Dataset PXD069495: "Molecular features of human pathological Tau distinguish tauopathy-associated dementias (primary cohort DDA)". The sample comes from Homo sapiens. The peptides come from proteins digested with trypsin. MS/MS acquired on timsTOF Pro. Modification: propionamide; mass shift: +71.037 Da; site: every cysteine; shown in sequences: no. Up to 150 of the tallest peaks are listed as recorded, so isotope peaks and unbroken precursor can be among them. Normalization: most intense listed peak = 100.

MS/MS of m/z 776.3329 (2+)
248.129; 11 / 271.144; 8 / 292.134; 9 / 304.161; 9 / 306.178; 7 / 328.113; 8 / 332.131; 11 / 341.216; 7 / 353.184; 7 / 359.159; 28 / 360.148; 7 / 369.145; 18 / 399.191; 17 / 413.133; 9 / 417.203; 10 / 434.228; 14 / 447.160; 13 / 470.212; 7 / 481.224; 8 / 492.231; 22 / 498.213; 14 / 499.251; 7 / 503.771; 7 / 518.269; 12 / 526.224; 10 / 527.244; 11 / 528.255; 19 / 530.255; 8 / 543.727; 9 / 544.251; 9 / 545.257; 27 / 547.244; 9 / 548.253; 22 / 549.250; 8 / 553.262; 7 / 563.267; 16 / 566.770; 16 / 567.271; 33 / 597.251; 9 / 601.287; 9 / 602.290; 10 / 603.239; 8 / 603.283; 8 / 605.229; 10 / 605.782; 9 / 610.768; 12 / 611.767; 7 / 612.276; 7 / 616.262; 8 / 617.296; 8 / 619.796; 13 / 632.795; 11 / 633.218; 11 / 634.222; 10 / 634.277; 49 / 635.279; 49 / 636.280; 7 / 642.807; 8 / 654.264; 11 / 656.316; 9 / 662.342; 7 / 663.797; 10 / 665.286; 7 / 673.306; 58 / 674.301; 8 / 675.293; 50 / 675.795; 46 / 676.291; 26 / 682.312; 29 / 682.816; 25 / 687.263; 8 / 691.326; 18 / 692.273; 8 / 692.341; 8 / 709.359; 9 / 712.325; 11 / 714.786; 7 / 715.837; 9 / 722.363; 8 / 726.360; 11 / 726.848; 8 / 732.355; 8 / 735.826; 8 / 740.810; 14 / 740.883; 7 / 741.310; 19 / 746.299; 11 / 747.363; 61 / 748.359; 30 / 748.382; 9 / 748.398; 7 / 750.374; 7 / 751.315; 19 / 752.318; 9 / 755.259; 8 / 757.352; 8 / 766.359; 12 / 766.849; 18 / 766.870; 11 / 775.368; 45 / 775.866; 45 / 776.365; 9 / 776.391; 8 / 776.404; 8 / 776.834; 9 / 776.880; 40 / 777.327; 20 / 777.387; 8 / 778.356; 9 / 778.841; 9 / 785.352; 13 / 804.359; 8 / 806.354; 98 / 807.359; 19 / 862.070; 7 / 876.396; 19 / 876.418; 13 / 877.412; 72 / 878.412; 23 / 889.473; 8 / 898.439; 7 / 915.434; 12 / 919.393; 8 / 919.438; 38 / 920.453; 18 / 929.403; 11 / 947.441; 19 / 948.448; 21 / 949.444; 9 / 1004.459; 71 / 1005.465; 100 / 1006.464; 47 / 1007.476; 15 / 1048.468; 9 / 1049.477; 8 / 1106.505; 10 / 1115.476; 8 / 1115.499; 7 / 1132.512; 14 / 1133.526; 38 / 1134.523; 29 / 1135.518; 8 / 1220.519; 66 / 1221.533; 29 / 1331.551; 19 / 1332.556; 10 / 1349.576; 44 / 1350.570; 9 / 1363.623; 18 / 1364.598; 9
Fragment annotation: 806.354 = y7; 1220.519 = y11; 675.293 = y12++; 675.795 = y12++ iso1; 1349.576 = y12; 919.438 = y8; 1221.533 = y11 iso1; 545.257 = y5-H2O; 676.291 = y12++ iso2; 492.231 = y4; 741.310 = y13++ iso1; 807.359 = y7 iso1; 1331.551 = y12-H2O; 691.326 = y6; 563.267 = y5; 740.810 = y13++; 447.160 = b4; 610.768 = y11++; 332.131 = b3; 746.299 = b7; 633.218 = b6; 1332.556 = y12-H2O iso1; 1350.570 = y12 iso1; 544.251 = y10-H2O++; 674.301 = y6-NH3
Proposed peptide: AMEN[+0.9840]GEIDQASEEK
Estimated probability: 99%
Modifications: deamidation on N4
Calculated monoisotopic mass: 1550.6406 Da
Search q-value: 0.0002
Residues the ladder does not order: G5-E6, S11-K14